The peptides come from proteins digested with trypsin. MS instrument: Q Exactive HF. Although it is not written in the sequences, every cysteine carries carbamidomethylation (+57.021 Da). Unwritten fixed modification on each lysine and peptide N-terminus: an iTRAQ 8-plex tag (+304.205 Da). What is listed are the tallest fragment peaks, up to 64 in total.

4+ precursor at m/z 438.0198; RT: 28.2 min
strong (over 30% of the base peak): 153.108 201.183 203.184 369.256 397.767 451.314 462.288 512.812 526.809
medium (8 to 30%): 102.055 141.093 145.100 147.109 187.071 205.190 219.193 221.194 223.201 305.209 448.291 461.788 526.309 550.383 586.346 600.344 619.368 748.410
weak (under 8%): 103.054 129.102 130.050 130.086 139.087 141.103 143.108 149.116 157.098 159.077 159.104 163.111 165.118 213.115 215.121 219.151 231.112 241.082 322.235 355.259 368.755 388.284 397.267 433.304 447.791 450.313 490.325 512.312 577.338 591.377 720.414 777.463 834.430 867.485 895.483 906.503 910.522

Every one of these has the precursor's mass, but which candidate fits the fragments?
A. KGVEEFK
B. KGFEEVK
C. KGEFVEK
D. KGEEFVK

D
b and y ions that find a matching peak: 3 for A, 5 for B, 4 for C and 7 for D.

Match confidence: 99%
Peak assignments: y1 at 451.314, y2 at 550.383, b1^2+ at 369.256, b2^2+ at 397.767, b3^2+ at 462.288, b4^2+ at 526.809, b5^2+ at 600.344, y1-H2O at 433.304, immonium E at 102.055, intact tag at 305.209